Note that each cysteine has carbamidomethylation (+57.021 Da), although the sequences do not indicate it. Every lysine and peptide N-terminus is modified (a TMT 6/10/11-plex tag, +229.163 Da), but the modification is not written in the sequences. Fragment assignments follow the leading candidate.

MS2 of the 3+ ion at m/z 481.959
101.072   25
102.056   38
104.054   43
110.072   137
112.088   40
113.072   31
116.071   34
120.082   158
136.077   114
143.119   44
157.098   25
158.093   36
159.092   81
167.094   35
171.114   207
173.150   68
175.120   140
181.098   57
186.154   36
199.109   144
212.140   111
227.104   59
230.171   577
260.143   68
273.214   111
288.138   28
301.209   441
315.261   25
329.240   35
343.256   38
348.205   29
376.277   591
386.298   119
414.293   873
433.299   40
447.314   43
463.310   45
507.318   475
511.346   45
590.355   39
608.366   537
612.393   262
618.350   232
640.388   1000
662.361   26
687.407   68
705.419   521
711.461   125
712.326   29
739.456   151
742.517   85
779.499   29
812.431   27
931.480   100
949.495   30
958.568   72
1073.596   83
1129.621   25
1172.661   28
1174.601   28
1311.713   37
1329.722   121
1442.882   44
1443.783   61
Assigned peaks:
640.388  b4
414.293  b2
376.277  y1
230.171  tag ion
608.366  y3
705.419  y4
507.318  y2
301.209  b1
612.393  a4
171.114  int PT-CO
739.456  b5
199.109  int PT
711.461  a5
386.298  a2
273.214  a1
687.407  y4-H2O
227.104  int PE
181.098  int PT-H2O
511.346  b3
104.054  Imm-M
590.355  y3-H2O
102.056  Imm-E
Best candidate: ALPEVPTMK
Reliability: 99%
Other candidates: none found
Calculated monoisotopic mass: 1442.8573 Da | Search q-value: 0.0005 | Source protein: Probable extra-cytoplasmic solute receptor (H16_A1883, Q0KAI7) | Protein's organism: Cupriavidus necator | Neutral mass: 1442.855 Da

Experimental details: Sample organism: Cupriavidus necator H16. Sample details: strain: H16; material: cells. For digestion, trypsin was used. Run on Q Exactive. Fragments with a clear isotope pattern were recalculated as singly charged ions.